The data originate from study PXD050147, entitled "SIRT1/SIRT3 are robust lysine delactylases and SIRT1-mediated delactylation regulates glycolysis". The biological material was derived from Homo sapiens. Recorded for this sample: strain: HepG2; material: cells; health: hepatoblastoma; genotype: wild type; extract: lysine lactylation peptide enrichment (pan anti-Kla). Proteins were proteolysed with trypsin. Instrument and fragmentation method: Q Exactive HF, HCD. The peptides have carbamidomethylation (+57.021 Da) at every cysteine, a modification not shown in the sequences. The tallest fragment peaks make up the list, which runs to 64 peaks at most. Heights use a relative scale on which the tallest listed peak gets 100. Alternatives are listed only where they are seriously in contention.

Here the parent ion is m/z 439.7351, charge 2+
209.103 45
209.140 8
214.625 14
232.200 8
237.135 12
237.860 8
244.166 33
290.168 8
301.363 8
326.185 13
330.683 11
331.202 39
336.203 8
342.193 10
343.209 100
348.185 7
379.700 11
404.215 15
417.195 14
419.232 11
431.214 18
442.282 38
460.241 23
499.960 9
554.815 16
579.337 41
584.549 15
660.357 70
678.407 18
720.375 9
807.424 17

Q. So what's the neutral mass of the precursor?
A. Computed: 877.456 Da. Method: (m/z − 1.00728) × 2.

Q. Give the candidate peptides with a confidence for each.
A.
1. AFK[Lactyl]ESPK 0.90

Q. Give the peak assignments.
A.
244.166,y(2)
330.683,y(5)²⁺
331.202,y(3)
404.215,y(6)²⁺
417.195,internal K[Lactyl]ES
419.232,b(3)
460.241,y(4)
660.357,y(5)
807.424,y(6)

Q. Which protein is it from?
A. Proliferation marker protein Ki-67 (MKI67, P46013), residues 2524 to 2530.